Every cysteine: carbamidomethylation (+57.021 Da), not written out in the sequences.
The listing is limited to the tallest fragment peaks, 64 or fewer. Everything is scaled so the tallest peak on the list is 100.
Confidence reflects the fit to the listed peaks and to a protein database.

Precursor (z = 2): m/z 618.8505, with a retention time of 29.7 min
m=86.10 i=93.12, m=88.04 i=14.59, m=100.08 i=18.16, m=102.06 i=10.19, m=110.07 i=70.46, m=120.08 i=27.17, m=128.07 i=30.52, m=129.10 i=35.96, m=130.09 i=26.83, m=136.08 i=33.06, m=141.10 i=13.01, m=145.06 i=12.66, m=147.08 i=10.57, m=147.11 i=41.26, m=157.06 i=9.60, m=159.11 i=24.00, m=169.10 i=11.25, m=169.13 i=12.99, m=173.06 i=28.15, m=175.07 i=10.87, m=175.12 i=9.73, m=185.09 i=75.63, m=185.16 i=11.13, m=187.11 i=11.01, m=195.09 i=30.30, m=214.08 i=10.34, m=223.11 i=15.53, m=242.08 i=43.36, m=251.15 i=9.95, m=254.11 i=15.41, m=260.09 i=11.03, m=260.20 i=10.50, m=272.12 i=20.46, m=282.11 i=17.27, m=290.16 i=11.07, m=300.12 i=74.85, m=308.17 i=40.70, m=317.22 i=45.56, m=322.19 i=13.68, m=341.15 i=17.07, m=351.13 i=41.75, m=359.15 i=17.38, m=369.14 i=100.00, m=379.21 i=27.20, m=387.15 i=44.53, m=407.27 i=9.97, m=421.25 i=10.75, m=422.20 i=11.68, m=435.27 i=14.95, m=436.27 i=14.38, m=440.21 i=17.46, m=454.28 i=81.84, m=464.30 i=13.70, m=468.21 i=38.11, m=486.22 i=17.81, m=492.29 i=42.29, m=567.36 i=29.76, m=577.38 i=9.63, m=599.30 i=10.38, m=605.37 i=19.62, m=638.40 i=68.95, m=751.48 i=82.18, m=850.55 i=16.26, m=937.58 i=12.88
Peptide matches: {"(+27.99)-VGDSVIAIHGIK": "high, 90%"}
Modified residues: formylation on the N-terminus
Monoisotopic mass: 1235.6874 Da
Precursor error: -0.8 ppm
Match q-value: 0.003
Source protein: Pyruvate kinase (PF3D7_0626800, C6KTA4)
Species: Plasmodium falciparum
Precursor neutral mass: 1235.686 Da
Order not fixed by the main ion series: none
Fragment assignments: 86.10: imm L/I, 88.04: imm D, 100.08: a1, 110.07: imm H, 128.07: b1, 129.10: y1-H2O, 130.09: y1-NH3, 145.06: internal GD-CO, 147.11: y1, 159.11: internal SV-CO, 169.10: internal SV-H2O, 173.06: internal GD, 185.09: b2, 187.11: internal SV, 195.09: internal HG, 242.08: internal GDS-H2O, 251.15: internal IH, 260.09: internal GDS, 260.20: y2, 272.12: a3, 282.11: b3-H2O, 300.12: b3, 308.17: internal IHG, 317.22: y3, 322.19: internal AIH, 359.15: a4, 369.14: b4-H2O, 379.21: internal AIHG, 387.15: b4, 421.25: internal IHGI, 435.27: internal IAIH, 454.28: y4, 468.21: b5-H2O, 486.22: b5, 567.36: y5, 599.30: b6, 638.40: y6, 751.48: y7, 850.55: y8, 937.58: y9

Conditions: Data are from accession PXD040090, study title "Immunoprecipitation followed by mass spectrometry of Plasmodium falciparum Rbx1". Organism of origin: Plasmodium falciparum 3D7. The sample: genotype: episomal PfRbx1-myc expression; treatment: Myc-Trap immunoprecipitation; extract: anti-Myc immunoprecipitate eluate. The protease used was trypsin. Tandem mass spectra were obtained on Q Exactive HF by means of HCD fragmentation.